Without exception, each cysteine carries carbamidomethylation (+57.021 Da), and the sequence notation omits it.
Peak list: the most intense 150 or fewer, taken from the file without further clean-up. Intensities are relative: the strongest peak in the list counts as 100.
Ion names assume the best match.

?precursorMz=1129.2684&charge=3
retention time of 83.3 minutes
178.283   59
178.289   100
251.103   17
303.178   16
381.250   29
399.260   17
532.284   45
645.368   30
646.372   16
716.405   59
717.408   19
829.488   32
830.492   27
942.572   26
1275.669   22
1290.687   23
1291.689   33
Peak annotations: y3 at 303.178, y5 at 532.284, y6 at 645.368, y7 at 716.405, y8 at 829.488, y9 at 942.572, y12 at 1275.669, b4 at 399.260, b12 at 1290.687, b4-H2O at 381.250, y6 iso1 at 646.372, y7 iso1 at 717.408, y8 iso1 at 830.492, b12 iso1 at 1291.689
Best match: ALITLPENAHVMPPVVIEDASDMLLAITQAGR [90%]
Modifications: none
Calculated monoisotopic mass: 3384.7785 Da
Matched intensity: 69%
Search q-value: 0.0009
Species: Escherichia coli
Observed mass: 3384.783 Da
Residues the ladder does not order: A1-T4, L5-M12, P13-A20, S21-M23, T28-Q29, A30-R32

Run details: Origin (species): Escherichia coli. Experimental condition: run type: fraction series; strain: K12; material: affinity pull-down eluate from cell lysate; genotype: SPA-tagged yacL; treatment: anti-FLAG pull-down, bait YacL; extract: sulfo-SDA crosslinked tryptic peptides, peptide size exclusion fraction; fraction: SEC fraction 05. Peptides were produced with trypsin as the protease. These spectra were measured on Orbitrap Fusion Lumos.